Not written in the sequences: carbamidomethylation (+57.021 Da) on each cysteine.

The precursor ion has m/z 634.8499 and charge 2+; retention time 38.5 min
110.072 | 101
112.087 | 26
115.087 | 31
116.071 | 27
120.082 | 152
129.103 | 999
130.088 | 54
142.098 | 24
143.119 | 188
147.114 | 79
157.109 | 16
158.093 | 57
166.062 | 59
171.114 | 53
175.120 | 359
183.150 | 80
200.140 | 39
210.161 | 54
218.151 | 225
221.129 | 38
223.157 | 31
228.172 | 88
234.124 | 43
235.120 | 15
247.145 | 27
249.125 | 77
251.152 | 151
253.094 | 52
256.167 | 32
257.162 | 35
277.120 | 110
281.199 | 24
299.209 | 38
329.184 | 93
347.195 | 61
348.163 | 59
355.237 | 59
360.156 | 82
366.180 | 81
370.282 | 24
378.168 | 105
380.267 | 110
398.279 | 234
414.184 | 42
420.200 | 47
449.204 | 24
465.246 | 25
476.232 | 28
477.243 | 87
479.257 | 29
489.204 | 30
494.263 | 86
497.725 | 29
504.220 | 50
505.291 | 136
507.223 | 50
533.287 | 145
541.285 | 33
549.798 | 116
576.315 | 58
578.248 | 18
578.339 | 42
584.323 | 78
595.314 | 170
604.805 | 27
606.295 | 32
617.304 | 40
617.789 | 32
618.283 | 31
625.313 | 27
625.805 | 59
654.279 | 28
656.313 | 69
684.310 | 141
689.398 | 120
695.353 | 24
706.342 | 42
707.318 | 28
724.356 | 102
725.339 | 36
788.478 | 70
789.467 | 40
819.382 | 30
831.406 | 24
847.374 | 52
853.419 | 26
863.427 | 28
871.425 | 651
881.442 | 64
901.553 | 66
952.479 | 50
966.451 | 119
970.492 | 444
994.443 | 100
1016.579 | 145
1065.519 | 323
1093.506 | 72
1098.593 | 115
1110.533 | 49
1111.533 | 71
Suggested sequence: AVKVFETFEAK
Reliability: 0.99
Also possible: none found
Precursor mass error: +3.2 ppm | Bond coverage: 9 of 10 | Protein match: Tyrosine 3-monooxygenase (TH, P07101) | Order not fixed by the main ion series: A1-V2
Peak assignments:
y1-H2O: 129.103
y7: 871.425
y8: 970.492
b4: 398.279
y2: 218.151
a2: 143.119
y5: 595.314
imm. F: 120.082
y9(2+): 549.798
y9: 1098.593
b4-H2O: 380.267
int. FET: 378.168
y6: 724.356
y3-H2O: 329.184
y4: 494.263
int. FET-H2O: 360.156
y1: 147.114
y3: 347.195
y1-NH3: 130.088
b2: 171.114
y8-H2O: 952.479
y6-H2O: 706.342
y2-H2O: 200.140
b3: 299.209
y9-NH3(2+): 541.285
y7-H2O: 853.419
a4: 370.282
b3-H2O: 281.199
int. TFEA: 449.204

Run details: Source species: Homo sapiens. Proteolysis was carried out with trypsin. The experiment used HCD for fragmentation.